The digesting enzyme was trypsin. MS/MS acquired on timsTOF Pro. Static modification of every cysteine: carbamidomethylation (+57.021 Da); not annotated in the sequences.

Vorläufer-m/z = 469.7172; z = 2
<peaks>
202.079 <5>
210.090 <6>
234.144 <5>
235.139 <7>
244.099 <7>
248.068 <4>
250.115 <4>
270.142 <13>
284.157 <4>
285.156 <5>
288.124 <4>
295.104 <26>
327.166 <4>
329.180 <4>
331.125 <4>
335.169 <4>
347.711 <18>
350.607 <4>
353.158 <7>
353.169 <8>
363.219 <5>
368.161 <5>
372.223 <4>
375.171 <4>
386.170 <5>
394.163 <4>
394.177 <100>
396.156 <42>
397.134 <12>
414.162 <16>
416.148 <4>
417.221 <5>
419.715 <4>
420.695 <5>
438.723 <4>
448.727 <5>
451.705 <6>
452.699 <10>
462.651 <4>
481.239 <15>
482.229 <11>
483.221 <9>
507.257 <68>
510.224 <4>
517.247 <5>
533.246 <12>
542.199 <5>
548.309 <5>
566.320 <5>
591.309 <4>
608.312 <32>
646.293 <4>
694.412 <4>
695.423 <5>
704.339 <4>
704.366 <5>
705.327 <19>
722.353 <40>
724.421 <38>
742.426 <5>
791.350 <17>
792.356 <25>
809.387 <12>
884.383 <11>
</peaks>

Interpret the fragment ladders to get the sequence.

At charge 2+, a precursor m/z of 469.7172 gives a neutral mass of 937.420 Da.

For the y series, read from the C-terminus and start from water plus a proton (19.018):
y2 234.144: +215.126 = maybe K + S; order not shown
y3 394.177: +160.033 = C(+57.02)
y4 507.257: +113.080 = L/I
y5 608.312: +101.055 = T
y6 722.353: +114.041 = N
y7 809.387: +87.034 = S
Difference between MH+ and the last y ion: 129.04 = E

These steps get as far as ESNTLC<215.126>, leaving the gaps open. Leu and Ile weigh the same, so both are written L.

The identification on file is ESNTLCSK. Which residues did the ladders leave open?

SK accounts for the 215.126 gap (calc. 215.127).
Total: 937.417 Da calculated, 937.420 Da from the precursor.

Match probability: 0.99
Peak assignments:
ion	m/z
y(2)	234.144
int(CS)	248.068
b(3)	331.125
y(6)-NH3++	353.169
int(TLC)	375.171
y(3)	394.177
b(4)-H2O	414.162
y(4)	507.257
y(5)	608.312
y(6)-H2O	704.339
y(6)-NH3	705.327
y(6)	722.353
y(7)-NH3	792.356
y(7)	809.387